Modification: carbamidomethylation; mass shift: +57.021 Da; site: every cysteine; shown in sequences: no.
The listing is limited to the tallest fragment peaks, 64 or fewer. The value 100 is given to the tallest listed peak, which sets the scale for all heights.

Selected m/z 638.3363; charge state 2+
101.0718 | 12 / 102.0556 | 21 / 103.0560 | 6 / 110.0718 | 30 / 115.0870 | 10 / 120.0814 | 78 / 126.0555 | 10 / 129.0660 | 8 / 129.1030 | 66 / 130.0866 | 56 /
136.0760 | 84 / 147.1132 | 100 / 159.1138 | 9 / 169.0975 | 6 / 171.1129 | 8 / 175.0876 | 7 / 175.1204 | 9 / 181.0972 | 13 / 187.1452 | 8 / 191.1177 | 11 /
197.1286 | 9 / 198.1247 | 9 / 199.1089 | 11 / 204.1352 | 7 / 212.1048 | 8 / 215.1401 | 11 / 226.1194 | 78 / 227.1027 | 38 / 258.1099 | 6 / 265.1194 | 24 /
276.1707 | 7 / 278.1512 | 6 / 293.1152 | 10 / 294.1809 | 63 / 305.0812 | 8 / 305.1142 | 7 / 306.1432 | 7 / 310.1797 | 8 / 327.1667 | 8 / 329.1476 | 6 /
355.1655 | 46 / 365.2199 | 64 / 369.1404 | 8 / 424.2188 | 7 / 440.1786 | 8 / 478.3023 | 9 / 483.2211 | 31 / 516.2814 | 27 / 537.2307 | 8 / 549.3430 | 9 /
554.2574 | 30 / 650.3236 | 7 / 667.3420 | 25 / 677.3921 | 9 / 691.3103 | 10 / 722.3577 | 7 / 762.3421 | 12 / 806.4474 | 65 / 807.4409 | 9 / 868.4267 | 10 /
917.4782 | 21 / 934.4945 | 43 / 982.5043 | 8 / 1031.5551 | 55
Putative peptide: [+42.0106]-TTPQEQAIAFK
Certainty: 0.99
Modifications: acetylation on the N-terminus; Species: Sordaria macrospora; Residues the ladder does not order: T1-T2
Explained peaks: {"101.0718": "Q immonium", "102.0556": "E immonium", "120.0814": "F immonium", "129.1030": "y1-H2O", "130.0866": "y1-NH3", "147.1132": "y1", "171.1129": "internal TP-CO", "181.0972": "internal TP-H2O", "198.1247": "internal PQ-CO", "199.1089": "internal TP", "226.1194": "internal PQ", "227.1027": "b2-H2O", "258.1099": "internal QE", "276.1707": "y2-H2O", "294.1809": "y2", "327.1667": "internal TPQ", "329.1476": "internal EQA", "365.2199": "y3", "478.3023": "y4", "483.2211": "internal PQEQ", "516.2814": "y9^2", "549.3430": "y5", "554.2574": "internal PQEQA", "667.3420": "internal PQEQAI", "677.3921": "y6", "806.4474": "y7", "917.4782": "y8-NH3", "934.4945": "y8", "1031.5551": "y9"}

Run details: The sample was sourced from Sordaria macrospora. Conditions of this sample: genotype: wild type; medium: SWG medium. Proteolytic enzyme: trypsin. Data were collected with HCD fragmentation on Q Exactive HF.